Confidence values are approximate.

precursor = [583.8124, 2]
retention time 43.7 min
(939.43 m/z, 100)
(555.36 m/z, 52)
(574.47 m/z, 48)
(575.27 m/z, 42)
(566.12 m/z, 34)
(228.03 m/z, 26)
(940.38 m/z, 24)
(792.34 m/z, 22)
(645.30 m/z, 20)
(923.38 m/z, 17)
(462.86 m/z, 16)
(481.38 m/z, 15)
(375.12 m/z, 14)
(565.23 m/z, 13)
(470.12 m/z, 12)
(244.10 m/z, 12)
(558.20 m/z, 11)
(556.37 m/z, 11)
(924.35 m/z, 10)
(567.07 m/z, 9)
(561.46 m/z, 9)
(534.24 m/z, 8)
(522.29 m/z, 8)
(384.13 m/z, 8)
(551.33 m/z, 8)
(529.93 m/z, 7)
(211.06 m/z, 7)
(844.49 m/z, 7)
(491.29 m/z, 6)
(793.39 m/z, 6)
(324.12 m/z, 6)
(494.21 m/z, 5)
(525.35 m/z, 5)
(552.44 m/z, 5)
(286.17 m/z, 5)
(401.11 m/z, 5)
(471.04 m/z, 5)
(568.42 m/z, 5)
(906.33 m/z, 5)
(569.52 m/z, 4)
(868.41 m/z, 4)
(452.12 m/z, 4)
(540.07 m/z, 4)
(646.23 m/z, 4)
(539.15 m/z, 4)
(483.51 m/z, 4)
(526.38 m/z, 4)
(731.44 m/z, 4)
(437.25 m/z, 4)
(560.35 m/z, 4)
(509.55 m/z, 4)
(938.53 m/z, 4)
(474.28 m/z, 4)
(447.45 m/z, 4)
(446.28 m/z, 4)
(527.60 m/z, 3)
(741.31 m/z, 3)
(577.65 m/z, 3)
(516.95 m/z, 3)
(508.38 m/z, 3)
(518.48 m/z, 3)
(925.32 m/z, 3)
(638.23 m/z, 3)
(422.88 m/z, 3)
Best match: VQFFSSNLPK (confidence 0.99)
Calculated monoisotopic mass: 1165.6132 Da
Error: -2.5 ppm
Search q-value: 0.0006
Peaks accounted for:
y8+ 939.43
prec-H2O++ 574.47
b2+ 228.03
y8+ isotope 940.38
y7+ 792.34
y6+ 645.30
b8+ 923.38
b3+ 375.12
y8++ 470.12
y2+ 244.10
y5+ 558.20
b8+ isotope 924.35
y9++ 534.24
b4+ 522.29
b2-NH3+ 211.06
a4+ 494.21
b8-NH3+ 906.33
y6+ isotope 646.23

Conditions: Experimental condition: run type: standard; material: synthetic tryptic peptide pool. Fragmentation: CID; instrument: Orbitrap Fusion ETD. Expect fragment mass errors of up to 0.5 m/z. These are synthetic peptides, not a digest.